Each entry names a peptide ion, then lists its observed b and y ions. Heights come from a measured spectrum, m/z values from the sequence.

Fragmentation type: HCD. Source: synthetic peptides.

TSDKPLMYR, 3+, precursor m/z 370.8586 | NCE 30
175.119(0.192) (y1+)
189.087(0.036) (b2+)
338.182(0.152) (y2+)
340.183(0.123) (y5++)
387.197(0.006) (b7++)
404.231(0.066) (y6++)
461.744(0.007) (y7++)
469.223(0.207) (y3+)
505.260(0.064) (y8++)
529.262(0.005) (b5+)
582.307(0.152) (y4+)
642.346(0.007) (b6+)
679.360(1.000) (y5+)
807.455(0.024) (y6+)

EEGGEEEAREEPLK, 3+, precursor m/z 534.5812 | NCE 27
147.113(0.071) (y1+)
259.092(0.058) (b2+)
357.250(0.029) (y3+)
386.222(0.021) (y6++)
421.740(0.077) (y7++)
486.261(0.135) (y8++)
550.783(0.292) (y9++)
615.304(0.195) (y10++)
643.815(0.199) (y11++)
672.326(1.000) (y12++)
736.847(0.044) (y13++)

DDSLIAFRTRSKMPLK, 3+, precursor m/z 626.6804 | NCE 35
147.113(1.000) (y1+)
231.061(0.320) (b2+)
260.197(0.143) (y2+)
318.093(0.212) (b3+)
357.250(0.152) (y3+)
431.177(0.086) (b4+)
632.371(0.063) (y10++)
667.890(0.125) (y11++)
695.875(0.155) (b12++)
724.432(0.230) (y12++)
761.396(0.198) (b13++)
762.367(0.041) (b7+)
780.974(0.094) (y13++)
824.490(0.176) (y14++)
866.464(0.320) (b15++)

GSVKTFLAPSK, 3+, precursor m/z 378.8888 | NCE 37
145.061(0.082) (b2+)
147.113(0.362) (y1+)
166.102(0.154) (y3++)
201.621(0.010) (y4++)
234.145(0.775) (y2+)
244.129(0.065) (b3+)
331.198(1.000) (y3+)
372.224(0.063) (b4+)
402.235(0.307) (y4+)
473.272(0.122) (b5+)
515.319(0.032) (y5+)
620.340(0.135) (b6+)
662.387(0.015) (y6+)
733.424(0.018) (b7+)
763.435(0.025) (y7+)

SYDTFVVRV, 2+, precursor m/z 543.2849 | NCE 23
118.086(0.013) (y1+)
251.103(0.359) (b2+)
274.187(0.117) (y2+)
310.200(0.005) (y5++)
366.130(0.242) (b3+)
373.256(0.157) (y3+)
418.237(0.010) (y7++)
467.177(0.144) (b4+)
472.324(0.295) (y4+)
484.745(0.086) (b8++)
499.769(0.021) (y8++)
614.246(0.056) (b5+)
619.393(0.330) (y5+)
713.314(0.044) (b6+)
720.440(0.354) (y6+)
812.383(0.015) (b7+)
835.467(1.000) (y7+)
968.484(0.021) (b8+)
998.531(0.011) (y8+)

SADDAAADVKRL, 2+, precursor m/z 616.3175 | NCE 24
132.102(0.005) (y1+)
159.076(0.308) (b2+)
274.103(0.245) (b3+)
288.203(0.236) (y2+)
386.737(0.065) (y7++)
389.130(0.363) (b4+)
416.298(0.161) (y3+)
422.256(0.349) (y8++)
460.167(0.314) (b5+)
479.769(0.469) (y9++)
515.366(0.358) (y4+)
531.205(0.267) (b6+)
537.283(1.000) (y10++)
550.770(0.391) (b11++)
572.801(0.207) (y11++)
602.242(0.130) (b7+)
630.393(0.517) (y5+)
701.430(0.793) (y6+)
717.269(0.153) (b8+)
772.468(0.746) (y7+)
816.337(0.061) (b9+)
843.505(0.292) (y8+)
944.432(0.016) (b10+)
958.532(0.156) (y9+)
1073.559(0.214) (y10+)

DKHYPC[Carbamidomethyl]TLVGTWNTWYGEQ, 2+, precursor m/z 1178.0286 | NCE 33
147.076(0.852) (y1+)
244.129(0.127) (b2+)
276.119(0.159) (y2+)
333.140(0.249) (y3+)
381.188(0.203) (b3+)
496.204(0.619) (y4+)
544.251(1.000) (b4+)
586.282(0.038) (b10++)
636.806(0.044) (b11++)
641.304(0.057) (b5+)
682.283(0.213) (y5+)
729.845(0.065) (b12++)
783.331(0.045) (y6+)
786.867(0.116) (b13++)
801.335(0.079) (b6+)
837.391(0.179) (b14++)
902.383(0.092) (b7+)
930.430(0.091) (b15++)
1011.962(0.051) (b16++)
1015.467(0.225) (b8+)
1040.473(0.038) (b17++)
1114.535(0.397) (b9+)
1171.556(0.091) (b10+)
1272.604(0.103) (b11+)
1572.726(0.047) (b13+)

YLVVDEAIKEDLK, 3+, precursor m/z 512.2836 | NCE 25
147.113(0.018) (y1+)
260.197(0.168) (y2+)
277.155(0.223) (b2+)
375.224(0.007) (y3+)
376.223(0.029) (b3+)
473.266(0.020) (y8++)
504.266(0.006) (y4+)
530.780(0.062) (y9++)
580.314(0.235) (y10++)
580.814(0.123) (b10++)
629.848(1.000) (y11++)
632.361(0.023) (y5+)
638.327(0.008) (b11++)
686.390(0.151) (y12++)
745.445(0.014) (y6+)
816.483(0.019) (y7+)
945.525(0.006) (y8+)
1060.552(0.053) (y9+)

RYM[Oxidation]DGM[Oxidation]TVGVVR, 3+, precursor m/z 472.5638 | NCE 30
175.119(0.088) (y1+)
234.107(0.025) (b3++)
265.176(0.011) (y5++)
274.187(0.037) (y2+)
291.621(0.046) (b4++)
320.131(0.094) (b5++)
320.172(0.019) (b2+)
373.256(0.043) (y3+)
393.649(0.040) (b6++)
430.277(1.000) (y4+)
444.173(0.033) (b7++)
467.207(0.048) (b3+)
529.346(0.154) (y5+)
582.234(0.077) (b4+)
630.393(0.162) (y6+)
639.255(0.220) (b5+)
786.291(0.096) (b6+)
887.339(0.065) (b7+)

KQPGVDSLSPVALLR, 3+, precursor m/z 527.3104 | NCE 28
175.119(0.032) (y1+)
206.121(0.001) (b4++)
236.666(0.002) (y4++)
255.655(0.001) (b5++)
257.161(0.038) (b2+)
286.200(0.012) (y5++)
288.203(0.034) (y2+)
313.169(0.009) (b6++)
334.726(1.000) (y6++)
354.214(0.004) (b3+)
356.685(0.076) (b7++)
378.242(0.262) (y7++)
401.287(0.076) (y3+)
411.235(0.011) (b4+)
413.227(0.043) (b8++)
456.743(0.167) (b9++)
472.324(0.288) (y4+)
505.269(0.022) (b10++)
510.303(0.033) (b5+)
554.803(0.007) (b11++)
571.393(0.135) (y5+)
590.322(0.006) (b12++)
625.330(0.042) (b6+)
662.385(0.036) (y13++)
668.445(0.729) (y6+)
712.362(0.193) (b7+)
755.477(0.236) (y7+)
825.446(0.131) (b8+)
868.561(0.010) (y8+)
912.479(0.126) (b9+)
955.594(0.004) (y9+)
1070.620(0.001) (y10+)

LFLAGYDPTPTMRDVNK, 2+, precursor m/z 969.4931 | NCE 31
147.113(0.033) (y1+)
261.156(0.604) (y2+)
261.160(0.604) (b2+)
360.224(0.035) (y3+)
374.244(0.271) (b3+)
445.281(0.085) (b4+)
480.750(0.012) (y8++)
502.302(0.038) (b5+)
579.800(0.135) (y10++)
631.352(0.025) (y5+)
665.366(0.050) (b6+)
718.846(0.040) (y12++)
747.356(0.103) (y13++)
762.393(0.040) (y6+)
780.393(0.130) (b7+)
782.875(0.151) (y14++)
839.417(0.185) (y15++)
839.419(0.185) (b15++)
896.440(0.009) (b16++)
912.951(0.051) (y16++)
960.493(0.327) (y8+)
978.493(0.010) (b9+)
1061.541(0.033) (y9+)
1158.594(1.000) (y10+)
1273.620(0.214) (y11+)
1436.684(0.072) (y12+)
1493.705(0.159) (y13+)
1564.742(0.089) (y14+)
1578.762(0.026) (b14+)
1677.827(0.043) (y15+)
1677.830(0.043) (b15+)

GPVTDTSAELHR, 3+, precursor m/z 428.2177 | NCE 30
155.081(1.000) (b2+)
175.119(0.807) (y1+)
254.150(0.182) (b3+)
312.178(0.380) (y2+)
355.198(0.131) (b4+)
356.690(0.229) (y6++)
407.214(0.376) (y7++)
425.262(0.257) (y3+)
515.252(0.756) (y9++)
554.305(0.446) (y4+)
564.786(0.453) (y10++)
625.342(0.448) (y5+)
712.374(0.422) (y6+)
928.448(0.165) (y8+)

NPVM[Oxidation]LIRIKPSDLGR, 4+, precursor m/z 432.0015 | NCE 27
173.116(0.011) (y3++)
175.119(0.030) (y1+)
212.103(0.025) (b2+)
232.140(0.107) (y2+)
311.171(0.015) (b3+)
322.672(0.161) (y6++)
345.224(0.154) (y3+)
347.877(0.075) (y9+++)
385.572(0.190) (y10+++)
386.719(0.009) (y7++)
422.585(0.010) (b11+++)
423.266(0.158) (y11+++)
443.261(0.017) (y8++)
460.251(0.070) (y4+)
472.278(1.000) (y12+++)
505.301(0.418) (y13+++)
521.312(0.024) (y9++)
537.652(0.508) (y14+++)
547.283(0.037) (y5+)
577.854(0.026) (y10++)
634.396(0.060) (y11++)
644.336(0.129) (y6+)
707.914(0.076) (y12++)
757.448(0.022) (y13++)

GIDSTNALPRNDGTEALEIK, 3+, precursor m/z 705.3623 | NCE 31
147.113(0.428) (y1+)
171.113(1.000) (b2+)
260.197(0.274) (y2+)
286.140(0.689) (b3+)
373.172(0.082) (b4+)
389.239(0.073) (y3+)
513.272(0.068) (b10++)
659.299(0.087) (b7+)
671.852(0.743) (y12++)
728.394(0.338) (y13++)
763.912(0.283) (y14++)
820.934(0.527) (y15++)
871.458(0.377) (y16++)
914.974(0.391) (y17++)
972.487(0.918) (y18++)